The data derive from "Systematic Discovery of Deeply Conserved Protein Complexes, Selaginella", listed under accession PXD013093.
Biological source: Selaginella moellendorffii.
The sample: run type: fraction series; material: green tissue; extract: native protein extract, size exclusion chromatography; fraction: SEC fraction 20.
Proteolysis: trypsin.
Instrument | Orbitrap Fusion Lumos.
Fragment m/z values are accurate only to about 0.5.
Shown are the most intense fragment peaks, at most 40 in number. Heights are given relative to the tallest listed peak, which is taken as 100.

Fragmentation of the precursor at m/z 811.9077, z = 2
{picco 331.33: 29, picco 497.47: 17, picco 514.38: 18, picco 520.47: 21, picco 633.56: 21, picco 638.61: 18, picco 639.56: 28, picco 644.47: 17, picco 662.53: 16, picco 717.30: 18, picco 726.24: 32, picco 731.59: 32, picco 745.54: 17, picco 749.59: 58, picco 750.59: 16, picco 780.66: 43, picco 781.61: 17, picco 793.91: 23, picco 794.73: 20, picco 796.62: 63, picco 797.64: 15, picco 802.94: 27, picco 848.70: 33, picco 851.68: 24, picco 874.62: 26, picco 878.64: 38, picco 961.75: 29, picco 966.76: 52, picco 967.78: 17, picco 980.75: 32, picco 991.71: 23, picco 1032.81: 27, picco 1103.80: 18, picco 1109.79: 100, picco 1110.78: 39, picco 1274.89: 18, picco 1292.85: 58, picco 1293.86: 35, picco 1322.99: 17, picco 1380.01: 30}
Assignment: TAQNVEEAFINTASK
Assignment confidence: high
Alternatives: none in contention
Molecular formula: C69H111N19O26 | Theoretical neutral mass: 1621.7948 Da | Measured neutral mass: 1621.801 Da
Peaks accounted for:
- y(5)+, 520.47
- y(6)+, 633.56
- y(7)+, 780.66
- y(8)+, 851.68
- y(9)+, 980.75
- y(10)+, 1109.79
- y(12)+, 1322.99
- y(13)++, 726.24
- b(5)+, 514.38
- b(10)+, 1103.80
- y(13)-H2O++, 717.30
- b(5)-NH3+, 497.47
- precursor-H2O++, 802.94
- y(7)+ M+1, 781.61
- y(10)+ M+1, 1110.78